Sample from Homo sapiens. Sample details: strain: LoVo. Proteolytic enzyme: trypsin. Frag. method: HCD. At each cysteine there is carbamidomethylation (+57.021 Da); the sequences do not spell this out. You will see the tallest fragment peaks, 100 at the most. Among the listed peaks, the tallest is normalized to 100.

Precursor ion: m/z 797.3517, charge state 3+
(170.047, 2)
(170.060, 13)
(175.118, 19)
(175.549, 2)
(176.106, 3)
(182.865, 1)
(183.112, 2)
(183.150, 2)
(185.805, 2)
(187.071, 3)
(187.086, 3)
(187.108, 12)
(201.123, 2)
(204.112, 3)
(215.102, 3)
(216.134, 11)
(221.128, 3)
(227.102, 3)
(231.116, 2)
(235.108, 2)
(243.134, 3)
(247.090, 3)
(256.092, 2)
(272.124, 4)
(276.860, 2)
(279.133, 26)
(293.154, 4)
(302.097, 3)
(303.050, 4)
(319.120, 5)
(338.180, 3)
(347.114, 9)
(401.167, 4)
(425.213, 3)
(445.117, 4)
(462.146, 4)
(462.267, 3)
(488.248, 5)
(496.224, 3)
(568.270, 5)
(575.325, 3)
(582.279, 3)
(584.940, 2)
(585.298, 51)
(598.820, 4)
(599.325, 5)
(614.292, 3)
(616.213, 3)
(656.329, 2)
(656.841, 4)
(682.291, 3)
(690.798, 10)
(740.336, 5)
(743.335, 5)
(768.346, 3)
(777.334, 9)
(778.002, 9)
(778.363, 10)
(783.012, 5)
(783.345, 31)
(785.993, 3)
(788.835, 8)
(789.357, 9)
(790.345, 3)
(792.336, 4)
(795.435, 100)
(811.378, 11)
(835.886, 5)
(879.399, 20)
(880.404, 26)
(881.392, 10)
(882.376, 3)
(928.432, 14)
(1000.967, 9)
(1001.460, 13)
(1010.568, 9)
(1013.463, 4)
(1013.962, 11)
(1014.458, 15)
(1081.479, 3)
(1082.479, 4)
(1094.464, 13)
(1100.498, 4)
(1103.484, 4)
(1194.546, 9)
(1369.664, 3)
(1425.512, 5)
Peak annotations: 175.118 (y1 +R); 488.248 (y4 +PSE); 585.298 (y5 +P); 293.154 (y5^2); 795.435 (y7 +PL); 462.267 (y8^2 +K); 1010.568 (y9 +S); 598.820 (y10^2 +W); 656.329 (y11^2 +D); 778.363 (y13^2 +ED); 835.886 (y14^2 +D); 879.399 (y15^2 +S); 1000.967 (y17^2 +DK); 568.270 (y5-17); 616.213 (b4-17); 599.325 (y10^2 13C); 1001.460 (y17^2 13C)
Proposed peptide: (carb)-WCDKSDEDDWSKPLPPSER - 60%; WCDK(carb)SDEDDWSKPLPPSER - 40%
Observed mass: 2389.033 Da